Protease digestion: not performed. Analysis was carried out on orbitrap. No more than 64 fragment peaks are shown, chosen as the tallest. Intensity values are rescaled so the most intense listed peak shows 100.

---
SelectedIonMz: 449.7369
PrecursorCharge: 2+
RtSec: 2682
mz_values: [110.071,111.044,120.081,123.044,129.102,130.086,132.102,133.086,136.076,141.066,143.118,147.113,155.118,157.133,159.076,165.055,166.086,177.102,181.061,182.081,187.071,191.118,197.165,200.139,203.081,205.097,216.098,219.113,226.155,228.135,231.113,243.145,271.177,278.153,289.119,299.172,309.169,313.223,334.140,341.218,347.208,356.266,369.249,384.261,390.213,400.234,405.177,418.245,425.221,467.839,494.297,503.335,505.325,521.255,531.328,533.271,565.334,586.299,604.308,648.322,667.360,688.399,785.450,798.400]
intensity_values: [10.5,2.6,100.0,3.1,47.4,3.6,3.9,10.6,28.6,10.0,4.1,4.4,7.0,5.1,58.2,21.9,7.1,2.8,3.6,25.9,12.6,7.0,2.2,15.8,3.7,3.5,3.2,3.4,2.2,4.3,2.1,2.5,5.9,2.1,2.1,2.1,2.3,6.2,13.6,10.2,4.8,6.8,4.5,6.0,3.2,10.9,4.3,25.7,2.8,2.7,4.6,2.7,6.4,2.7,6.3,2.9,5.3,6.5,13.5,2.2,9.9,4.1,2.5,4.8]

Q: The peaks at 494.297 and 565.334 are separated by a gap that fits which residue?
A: The two peaks differ by 71.037; this matches alanine (A), residue mass 71.037.

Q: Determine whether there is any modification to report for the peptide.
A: No reportable modification.

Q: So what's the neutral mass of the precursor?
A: Neutral mass: 897.459 Da; formula: (m/z − 1.00728) × 2.

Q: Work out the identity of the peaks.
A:
y(1) +Y: 182.081
y(4) +KAI: 494.297
y(5) +A: 565.334
b(2) +DA: 187.071
b(3) +F: 334.140
b(4) +A: 405.177
b(5) +K: 533.271
b(6) +A: 604.308
b(6)-18: 586.299
a(2): 159.076
AF-28 internal: 191.118
AK internal: 200.139
AF internal: 219.113
AKA internal: 271.177
KAI internal: 313.223
FAK internal: 347.208
AKAI internal: 384.261
AFAK internal: 418.245
F immonium: 120.081
Y immonium: 136.076

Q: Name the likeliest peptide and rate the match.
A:
#1 DAFAKAIY | 0.99

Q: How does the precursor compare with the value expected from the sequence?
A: theoretical_mz=449.7371; error=-0.4 ppm.